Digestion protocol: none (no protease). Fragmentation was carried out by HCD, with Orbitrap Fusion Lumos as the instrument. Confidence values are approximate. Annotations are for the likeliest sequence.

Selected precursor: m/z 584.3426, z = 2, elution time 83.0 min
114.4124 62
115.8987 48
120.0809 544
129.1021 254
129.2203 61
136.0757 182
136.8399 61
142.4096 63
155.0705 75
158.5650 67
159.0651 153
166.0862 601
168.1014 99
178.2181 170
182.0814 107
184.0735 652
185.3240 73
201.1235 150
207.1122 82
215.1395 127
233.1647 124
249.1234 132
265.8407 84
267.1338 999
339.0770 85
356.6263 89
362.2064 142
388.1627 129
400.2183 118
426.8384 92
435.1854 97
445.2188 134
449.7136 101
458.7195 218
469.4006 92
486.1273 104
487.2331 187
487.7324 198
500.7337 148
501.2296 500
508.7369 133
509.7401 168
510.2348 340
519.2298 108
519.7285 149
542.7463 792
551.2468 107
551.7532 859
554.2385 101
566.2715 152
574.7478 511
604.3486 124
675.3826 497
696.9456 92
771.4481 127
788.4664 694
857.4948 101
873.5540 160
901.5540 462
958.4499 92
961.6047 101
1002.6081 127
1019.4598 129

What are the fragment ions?
166.0862: y1 | 267.1338: y2 | 604.3486: b5 | 675.3826: b6 | 788.4664: b7 | 901.5540: b8 | 249.1234: y2-18 | 362.2064: y3-18 | 873.5540: a8 | 400.2183: internal ISQA | 120.0809: F immonium

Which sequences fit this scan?
KFISQALLTF
ID confidence: very high, 99%

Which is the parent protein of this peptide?
BBSome complex assembly protein BBS10 (BBS10, Q8TAM1), residues 127 to 136.

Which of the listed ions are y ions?
y1 and y2.

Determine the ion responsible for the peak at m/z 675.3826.
The peak at m/z 675.3826 is assigned to b6, which represents the first 6 residues (KFISQA), charge 1+.

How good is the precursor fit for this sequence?
The m/z should be 584.3422 in theory, so the error is +0.6 ppm.